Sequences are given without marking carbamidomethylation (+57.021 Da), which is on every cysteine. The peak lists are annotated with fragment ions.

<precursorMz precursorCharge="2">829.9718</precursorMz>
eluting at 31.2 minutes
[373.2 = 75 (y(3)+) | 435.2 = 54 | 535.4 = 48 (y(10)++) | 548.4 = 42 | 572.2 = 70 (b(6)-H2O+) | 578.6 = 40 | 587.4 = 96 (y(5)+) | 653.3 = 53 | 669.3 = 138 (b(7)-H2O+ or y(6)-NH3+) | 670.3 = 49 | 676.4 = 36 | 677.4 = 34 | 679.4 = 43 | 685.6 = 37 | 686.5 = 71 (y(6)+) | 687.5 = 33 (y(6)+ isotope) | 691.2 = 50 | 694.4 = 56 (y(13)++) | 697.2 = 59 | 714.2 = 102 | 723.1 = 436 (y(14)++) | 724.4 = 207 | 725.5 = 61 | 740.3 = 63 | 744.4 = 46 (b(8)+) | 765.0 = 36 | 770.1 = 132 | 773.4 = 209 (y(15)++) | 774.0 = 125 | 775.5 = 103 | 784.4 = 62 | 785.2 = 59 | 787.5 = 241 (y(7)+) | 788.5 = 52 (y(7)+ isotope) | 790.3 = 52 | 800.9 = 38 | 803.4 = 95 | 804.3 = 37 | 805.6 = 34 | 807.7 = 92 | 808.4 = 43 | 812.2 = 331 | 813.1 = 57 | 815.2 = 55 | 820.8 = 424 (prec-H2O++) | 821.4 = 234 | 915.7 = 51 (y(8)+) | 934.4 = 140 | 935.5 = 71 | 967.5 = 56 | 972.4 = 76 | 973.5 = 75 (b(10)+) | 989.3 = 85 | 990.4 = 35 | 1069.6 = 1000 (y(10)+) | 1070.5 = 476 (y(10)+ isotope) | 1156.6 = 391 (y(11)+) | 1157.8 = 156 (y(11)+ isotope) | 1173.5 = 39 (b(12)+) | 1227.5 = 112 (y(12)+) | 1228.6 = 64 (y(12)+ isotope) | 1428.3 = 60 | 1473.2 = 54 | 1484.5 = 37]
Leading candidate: ITGCASPGKTVTIVVR (prob. 0.99)
Modified residues: only the fixed ones | Calculated monoisotopic mass: 1657.9185 Da | Error: +6.3 ppm | Explained intensity: 58% | Bond coverage: 12 of 15 | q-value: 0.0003

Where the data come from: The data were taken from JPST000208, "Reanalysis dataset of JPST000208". The sample under study is from Homo sapiens. The proteins had been digested by trypsin. The mass spectrometer used for acquisition was LTQ Orbitrap Velos. Low-resolution MS/MS; allow 0.5 m/z on fragment masses.